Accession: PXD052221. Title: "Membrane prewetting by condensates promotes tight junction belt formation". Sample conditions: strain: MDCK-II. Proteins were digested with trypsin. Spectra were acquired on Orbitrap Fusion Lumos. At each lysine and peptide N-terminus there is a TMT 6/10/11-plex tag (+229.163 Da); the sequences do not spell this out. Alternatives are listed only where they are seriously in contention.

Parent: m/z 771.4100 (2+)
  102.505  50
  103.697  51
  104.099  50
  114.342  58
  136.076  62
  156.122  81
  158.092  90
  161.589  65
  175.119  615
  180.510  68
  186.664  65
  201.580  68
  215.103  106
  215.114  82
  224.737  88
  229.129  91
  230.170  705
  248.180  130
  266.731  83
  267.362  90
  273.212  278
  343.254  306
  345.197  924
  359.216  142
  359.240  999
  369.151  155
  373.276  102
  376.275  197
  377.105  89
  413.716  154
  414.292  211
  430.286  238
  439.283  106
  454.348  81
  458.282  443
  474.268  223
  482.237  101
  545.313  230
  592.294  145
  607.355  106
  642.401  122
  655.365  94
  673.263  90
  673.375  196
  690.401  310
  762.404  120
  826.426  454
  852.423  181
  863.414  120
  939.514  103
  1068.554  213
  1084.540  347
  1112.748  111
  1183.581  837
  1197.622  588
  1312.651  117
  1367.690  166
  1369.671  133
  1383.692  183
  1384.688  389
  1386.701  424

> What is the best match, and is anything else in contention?
DISQH[Oxidation]LEDLAR (90%)

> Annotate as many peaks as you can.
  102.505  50 ?
  103.697  51 ?
  104.099  50 ?
  114.342  58 ?
  136.076  62 ?
  156.122  81 ?
  158.092  90 y1-NH3
  161.589  65 ?
  175.119  615 y1
  180.510  68 ?
  186.664  65 ?
  201.580  68 ?
  215.103  106 ?
  215.114  82 ?
  224.737  88 ?
  229.129  91 y2-NH3
  230.170  705 cleaved tag
  248.180  130 ?
  266.731  83 ?
  267.362  90 ?
  273.212  278 ?
  343.254  306 ?
  345.197  924 b1
  359.216  142 ?
  359.240  999 y3
  369.151  155 int(SQH[Oxidation])
  373.276  102 ?
  376.275  197 ?
  377.105  89 ?
  413.716  154 b5^2
  414.292  211 ?
  430.286  238 a2
  439.283  106 ?
  454.348  81 ?
  458.282  443 b2
  474.268  223 y4
  482.237  101 int(ISQH[Oxidation])
  545.313  230 b3
  592.294  145 b8^2
  607.355  106 ?
  642.401  122 ?
  655.365  94 b4-H2O
  673.263  90 ?
  673.375  196 b4
  690.401  310 ?
  762.404  120 precursor-H2O^2
  826.426  454 b5
  852.423  181 y7-NH3
  863.414  120 ?
  939.514  103 b6
  1068.554  213 b7
  1084.540  347 y9
  1112.748  111 ?
  1183.581  837 b8
  1197.622  588 y10
  1312.651  117 ?
  1367.690  166 b10
  1369.671  133 ?
  1383.692  183 ?
  1384.688  389 ?
  1386.701  424 ?

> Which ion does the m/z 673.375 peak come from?
m/z 673.375 represents b4, namely the first 4 residues (DISQ), charge 1+.

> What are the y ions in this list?
y1, y3, y4, y9 and y10.